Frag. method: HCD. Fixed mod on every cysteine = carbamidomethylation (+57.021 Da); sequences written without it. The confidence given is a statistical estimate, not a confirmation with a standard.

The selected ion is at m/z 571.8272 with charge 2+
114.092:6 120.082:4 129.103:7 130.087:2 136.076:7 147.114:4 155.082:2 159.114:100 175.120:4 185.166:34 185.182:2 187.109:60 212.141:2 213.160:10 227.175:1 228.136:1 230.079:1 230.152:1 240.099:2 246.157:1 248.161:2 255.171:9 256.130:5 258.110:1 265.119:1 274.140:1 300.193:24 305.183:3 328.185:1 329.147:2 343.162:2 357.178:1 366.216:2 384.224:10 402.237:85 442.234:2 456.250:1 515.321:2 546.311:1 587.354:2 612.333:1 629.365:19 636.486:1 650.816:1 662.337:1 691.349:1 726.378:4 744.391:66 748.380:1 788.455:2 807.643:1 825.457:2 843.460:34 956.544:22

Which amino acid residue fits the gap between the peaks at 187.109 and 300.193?
The step is 113.084; leucine or isoleucine (L/I) has residue mass 113.084 and matches it.

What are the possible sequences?
SVLVDNLPGTK
ID confidence: 99%
Not ruled out: nothing close

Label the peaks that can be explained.
| m/z | ion |
|---|---|
| 129.103 | y_1-18 |
| 130.087 | y_1-17 |
| 147.114 | y_1 |
| 155.082 | PG internal |
| 159.114 | a_2 |
| 185.166 | VL-28 internal |
| 187.109 | b_2 |
| 213.160 | VL internal |
| 228.136 | NL internal |
| 230.079 | DN internal |
| 230.152 | y_2-18 |
| 248.161 | y_2 |
| 256.130 | PGT internal |
| 300.193 | b_3 |
| 305.183 | y_3 |
| 328.185 | LVD internal |
| 329.147 | VDN internal |
| 343.162 | DNL internal |
| 384.224 | y_4-18 |
| 402.237 | y_4 |
| 442.234 | LVDN internal |
| 515.321 | y_5 |
| 612.333 | y_6-17 |
| 629.365 | y_6 |
| 726.378 | y_7-18 |
| 744.391 | y_7 |
| 825.457 | y_8-18 |
| 843.460 | y_8 |
| 956.544 | y_9 |

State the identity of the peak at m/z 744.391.
That peak, m/z 744.391, is y_7: the last 7 residues (DNLPGTK), charge 1+.

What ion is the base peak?
The peak at m/z 159.114 is assigned to a_2, which represents the first 2 residues (SV), charge 1+, minus CO.